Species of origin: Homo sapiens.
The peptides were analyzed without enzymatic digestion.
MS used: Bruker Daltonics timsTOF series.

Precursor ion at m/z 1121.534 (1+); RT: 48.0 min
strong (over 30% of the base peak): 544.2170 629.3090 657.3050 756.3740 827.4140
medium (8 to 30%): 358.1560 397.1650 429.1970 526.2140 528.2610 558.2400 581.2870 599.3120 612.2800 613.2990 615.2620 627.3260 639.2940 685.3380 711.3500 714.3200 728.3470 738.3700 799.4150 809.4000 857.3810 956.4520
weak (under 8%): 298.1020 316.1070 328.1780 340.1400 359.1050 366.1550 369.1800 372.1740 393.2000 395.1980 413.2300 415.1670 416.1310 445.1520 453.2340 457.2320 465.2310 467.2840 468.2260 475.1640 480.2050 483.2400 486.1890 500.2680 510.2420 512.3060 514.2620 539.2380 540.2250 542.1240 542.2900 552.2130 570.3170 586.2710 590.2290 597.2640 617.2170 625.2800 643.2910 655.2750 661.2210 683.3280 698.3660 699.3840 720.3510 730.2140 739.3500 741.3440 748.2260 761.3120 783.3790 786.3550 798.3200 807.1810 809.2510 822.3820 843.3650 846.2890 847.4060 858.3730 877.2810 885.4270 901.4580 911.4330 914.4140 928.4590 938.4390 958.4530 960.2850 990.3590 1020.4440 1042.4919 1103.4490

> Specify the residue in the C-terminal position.
Phenylalanine, written F.

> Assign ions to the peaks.
465.2310 = y4; 822.3820 = y7 +DEL; 544.2170 = b5; 657.3050 = b6 +L; 756.3740 = b7 +V; 827.4140 = b8 +A; 956.4520 = b9 +E; 526.2140 = b5-H2O; 639.2940 = b6-H2O; 738.3700 = b7-H2O; 809.4000 = b8-H2O; 938.4390 = b9-H2O; 629.3090 = a6; 799.4150 = a8; 928.4590 = a9; 298.1020 = internal-ADE-H2O; 316.1070 = internal-ADE; 358.1560 = internal-DEL; 413.2300 = internal-ELVA; 429.1970 = internal-ADEL; 457.2320 = internal-DELV

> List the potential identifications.
EVADELVAEF [almost certain]

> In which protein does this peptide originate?
Transcription factor Dp-1 (TFDP1, Q14186), residues 137 to 146.

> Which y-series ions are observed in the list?
y4 and y7.

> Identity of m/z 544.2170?
Peak at m/z 544.2170, assigned b5: the first 5 residues (EVADE), charge 1+.

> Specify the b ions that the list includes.
b5, b6, b7, b8 and b9.